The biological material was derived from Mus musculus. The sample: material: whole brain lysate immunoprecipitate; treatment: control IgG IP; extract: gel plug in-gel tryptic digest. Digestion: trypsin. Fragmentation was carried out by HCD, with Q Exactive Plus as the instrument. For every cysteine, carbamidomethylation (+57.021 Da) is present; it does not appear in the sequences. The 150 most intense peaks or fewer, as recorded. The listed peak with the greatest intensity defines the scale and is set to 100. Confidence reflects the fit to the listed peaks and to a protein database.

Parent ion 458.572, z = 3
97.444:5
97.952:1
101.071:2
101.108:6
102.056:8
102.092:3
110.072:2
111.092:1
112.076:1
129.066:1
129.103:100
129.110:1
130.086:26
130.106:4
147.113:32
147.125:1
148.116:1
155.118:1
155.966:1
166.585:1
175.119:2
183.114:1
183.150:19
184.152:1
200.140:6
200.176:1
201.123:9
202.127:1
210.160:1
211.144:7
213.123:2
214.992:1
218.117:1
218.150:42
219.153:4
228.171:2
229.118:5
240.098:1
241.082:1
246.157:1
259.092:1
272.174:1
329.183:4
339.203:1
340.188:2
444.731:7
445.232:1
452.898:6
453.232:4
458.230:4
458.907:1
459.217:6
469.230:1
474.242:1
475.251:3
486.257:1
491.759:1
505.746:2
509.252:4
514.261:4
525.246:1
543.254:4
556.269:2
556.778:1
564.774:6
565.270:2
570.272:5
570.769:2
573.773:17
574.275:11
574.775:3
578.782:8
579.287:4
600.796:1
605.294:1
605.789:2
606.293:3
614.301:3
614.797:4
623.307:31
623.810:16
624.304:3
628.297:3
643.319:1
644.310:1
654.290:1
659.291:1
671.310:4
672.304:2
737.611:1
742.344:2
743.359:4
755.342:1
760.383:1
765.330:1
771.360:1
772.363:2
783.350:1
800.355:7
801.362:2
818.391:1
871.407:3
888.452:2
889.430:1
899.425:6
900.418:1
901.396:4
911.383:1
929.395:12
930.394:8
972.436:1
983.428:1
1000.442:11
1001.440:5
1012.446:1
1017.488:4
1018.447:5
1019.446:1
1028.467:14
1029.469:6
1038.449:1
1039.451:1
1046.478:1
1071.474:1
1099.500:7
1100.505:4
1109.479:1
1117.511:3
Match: KVEEQREQEAK, firm, 99%
PTMs: none
Monoisotopic mass: 1372.6947 Da
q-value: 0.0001
Precursor neutral mass: 1372.694 Da
Assignments:
ion	m/z
immonium Q	101.071
a1	101.108
immonium E	102.056
y1-H2O	129.103
y1-NH3	130.086
y1-H2O isotope	130.106
y1	147.113
y1 isotope	148.116
y2-H2O	200.140
a2	200.176
y2-NH3	201.123
y2-NH3 isotope	202.127
b2-H2O	210.160
b2-NH3	211.144
y2	218.150
y2 isotope	219.153
b2	228.171
int(VE)	229.118
int(EE-H2O)	241.082
int(EE)	259.092
y3-H2O	329.183
b3-H2O	339.203
b3-NH3	340.188
y7++	444.731
y7++ isotope	445.232
parent-NH3+++	452.898
parent-NH3+++ isotope	453.232
b4-NH3	469.230
y4	475.251
b4	486.257
b8-NH3++	505.746
y8++	509.252
b8++	514.261
int(EEQR)	543.254
b9-NH3++	570.272
b9-NH3++ isotope	570.769
y9++	573.773
y9++ isotope	574.275
y9++ 2nd isotope	574.775
b9++	578.782
b9++ isotope	579.287
b10-H2O++	605.294
b10-NH3++	605.789
b10++	614.301
y10-NH3++	614.797
y10++	623.307
y10++ isotope	623.810
y7	888.452
y8	1017.488